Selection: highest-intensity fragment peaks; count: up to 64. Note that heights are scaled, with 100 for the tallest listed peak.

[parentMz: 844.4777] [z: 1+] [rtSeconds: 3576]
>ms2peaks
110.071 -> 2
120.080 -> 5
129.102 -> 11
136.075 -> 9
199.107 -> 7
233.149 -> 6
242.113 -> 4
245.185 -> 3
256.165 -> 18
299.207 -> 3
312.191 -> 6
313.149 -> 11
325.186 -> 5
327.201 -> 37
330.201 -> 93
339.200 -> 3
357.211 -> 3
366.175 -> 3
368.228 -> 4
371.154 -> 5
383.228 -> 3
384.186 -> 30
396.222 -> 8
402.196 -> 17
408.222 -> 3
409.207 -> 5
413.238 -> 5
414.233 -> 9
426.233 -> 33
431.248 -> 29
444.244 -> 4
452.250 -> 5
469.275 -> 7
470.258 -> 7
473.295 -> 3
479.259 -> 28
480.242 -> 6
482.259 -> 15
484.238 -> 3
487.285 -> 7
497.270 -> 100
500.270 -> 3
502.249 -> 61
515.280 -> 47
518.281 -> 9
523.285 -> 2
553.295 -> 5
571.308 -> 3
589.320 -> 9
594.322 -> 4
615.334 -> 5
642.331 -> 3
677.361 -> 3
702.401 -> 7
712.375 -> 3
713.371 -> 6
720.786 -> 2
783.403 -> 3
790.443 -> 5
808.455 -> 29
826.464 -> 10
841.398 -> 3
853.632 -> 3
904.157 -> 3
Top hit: AAIASTPTL - 0.99
Monoisotopic mass: 843.4702 Da | Mass error: +0.3 ppm | Explained intensity: 53% | Cleavages seen: 6 of 8 | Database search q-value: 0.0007 | Neutral mass: 843.470 Da
Peak identities: TP internal 199.107 | y2 233.149 | b3 256.165 | a4 299.207 | y3-H2O 312.191 | b4 327.201 | y3 330.201 | b5-H2O 396.222 | y4-H2O 413.238 | b5 414.233 | y4 431.248 | a6 487.285 | b6-H2O 497.270 | y5-H2O 500.270 | b6 515.280 | y5 518.281 | y6-H2O 571.308 | y6 589.320 | b7-H2O 594.322 | y7 702.401 | prec-H2O 826.464

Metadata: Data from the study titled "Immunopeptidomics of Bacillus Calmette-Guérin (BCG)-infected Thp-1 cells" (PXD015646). Sample conditions: organism: Homo sapiens infected with Mycobacterium bovis BCG; strain: THP-1; material: macrophage-like cells (PMA-differentiated); treatment: infection with BCG-GFP; extract: HLA class I-bound peptides (W6/32 immunoprecipitation); fraction: pooled even HPLC fractions. No enzymatic digestion preceded the measurement of these peptides. MS/MS acquired on Orbitrap Fusion Lumos.